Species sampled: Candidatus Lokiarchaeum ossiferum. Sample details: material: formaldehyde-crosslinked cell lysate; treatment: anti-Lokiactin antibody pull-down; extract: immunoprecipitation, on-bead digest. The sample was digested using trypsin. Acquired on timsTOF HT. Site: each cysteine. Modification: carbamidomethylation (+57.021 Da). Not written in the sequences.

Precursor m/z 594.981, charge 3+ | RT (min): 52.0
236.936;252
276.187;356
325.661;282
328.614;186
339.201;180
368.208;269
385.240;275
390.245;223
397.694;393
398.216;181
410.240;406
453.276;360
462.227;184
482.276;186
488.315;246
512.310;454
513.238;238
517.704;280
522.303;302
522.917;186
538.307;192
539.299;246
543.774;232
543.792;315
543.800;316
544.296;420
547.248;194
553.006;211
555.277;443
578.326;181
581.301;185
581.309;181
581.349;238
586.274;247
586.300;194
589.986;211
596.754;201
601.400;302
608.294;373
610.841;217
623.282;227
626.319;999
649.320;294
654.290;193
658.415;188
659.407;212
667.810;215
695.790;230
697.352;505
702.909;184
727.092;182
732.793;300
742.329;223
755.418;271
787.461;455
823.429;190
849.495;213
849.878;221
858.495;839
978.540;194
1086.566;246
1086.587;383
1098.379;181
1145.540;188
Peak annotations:
internal PLQA: 410.240
y4: 488.315
y10^2: 543.800
b5: 555.277
y5: 601.400
b6-H2O: 608.294
b6: 626.319
y6: 658.415
b7: 697.352
y7: 787.461
y8: 858.495
y10: 1086.587
Rank 1: TDPLQAAPMAEGIVLEK
P(correct): 99%
Calculated monoisotopic mass: 1781.9233 Da | Backbone bonds with an ion: 8 of 16 | From protein: Small ribosomal subunit protein uS12 (rps12, A0ABY6HP38) | Protein's organism: Candidatus Lokiarchaeum | Order not fixed by the main ion series: T1-Q5, P8-M9, V14-K17